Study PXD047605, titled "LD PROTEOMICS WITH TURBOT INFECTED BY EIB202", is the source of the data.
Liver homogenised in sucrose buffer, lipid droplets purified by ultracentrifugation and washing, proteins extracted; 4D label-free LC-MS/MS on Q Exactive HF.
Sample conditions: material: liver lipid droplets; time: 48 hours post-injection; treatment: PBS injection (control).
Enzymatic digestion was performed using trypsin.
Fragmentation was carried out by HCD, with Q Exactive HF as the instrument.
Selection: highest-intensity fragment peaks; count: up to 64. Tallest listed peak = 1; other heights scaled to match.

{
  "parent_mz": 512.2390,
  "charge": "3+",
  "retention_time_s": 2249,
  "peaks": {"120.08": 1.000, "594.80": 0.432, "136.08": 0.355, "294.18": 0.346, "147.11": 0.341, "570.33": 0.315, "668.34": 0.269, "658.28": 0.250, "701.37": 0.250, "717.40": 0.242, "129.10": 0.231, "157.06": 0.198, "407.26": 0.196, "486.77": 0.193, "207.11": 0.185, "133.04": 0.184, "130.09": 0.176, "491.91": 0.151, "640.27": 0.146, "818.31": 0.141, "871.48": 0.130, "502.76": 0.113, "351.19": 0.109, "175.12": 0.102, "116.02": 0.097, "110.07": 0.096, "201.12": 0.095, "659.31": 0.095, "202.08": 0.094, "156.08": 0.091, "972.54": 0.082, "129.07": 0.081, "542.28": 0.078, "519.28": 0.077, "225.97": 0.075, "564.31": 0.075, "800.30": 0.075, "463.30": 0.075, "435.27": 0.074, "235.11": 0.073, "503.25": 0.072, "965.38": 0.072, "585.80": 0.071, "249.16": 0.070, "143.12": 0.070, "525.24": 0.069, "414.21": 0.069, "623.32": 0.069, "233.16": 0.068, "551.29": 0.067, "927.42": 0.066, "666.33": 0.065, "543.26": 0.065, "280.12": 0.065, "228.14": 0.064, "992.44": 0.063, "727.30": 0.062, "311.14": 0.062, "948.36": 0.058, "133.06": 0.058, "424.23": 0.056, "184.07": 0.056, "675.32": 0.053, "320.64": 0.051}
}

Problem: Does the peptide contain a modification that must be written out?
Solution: Yes; carbamidomethylation on C6.

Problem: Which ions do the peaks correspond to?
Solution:
147.11 y1 +K
294.18 y2 +F
407.26 y3 +L
570.33 y4 +Y
717.40 y5 +F
543.26 b4
658.28 b5 +D
818.31 b6 +C[Carbamidomethyl]
965.38 b7 +F
129.10 y1-H2O
130.09 y1-NH3
525.24 b4-H2O
640.27 b5-H2O
320.64 b5-H2O(2+)
800.30 b6-H2O
311.14 int(FY)
414.21 int(REQ)
424.23 int(FYL)
120.08 immonium F
133.04 immonium C(cam)
136.08 immonium Y

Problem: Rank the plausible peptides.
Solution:
1. EREQDC[Carbamidomethyl]FYLFK, probability 0.99

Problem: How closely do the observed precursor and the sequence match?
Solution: Against the calculated m/z of 512.2380, the error is +1.9 ppm.

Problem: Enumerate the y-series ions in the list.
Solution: y1, y2, y3, y4 and y5.

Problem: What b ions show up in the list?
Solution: b4, b5, b6 and b7.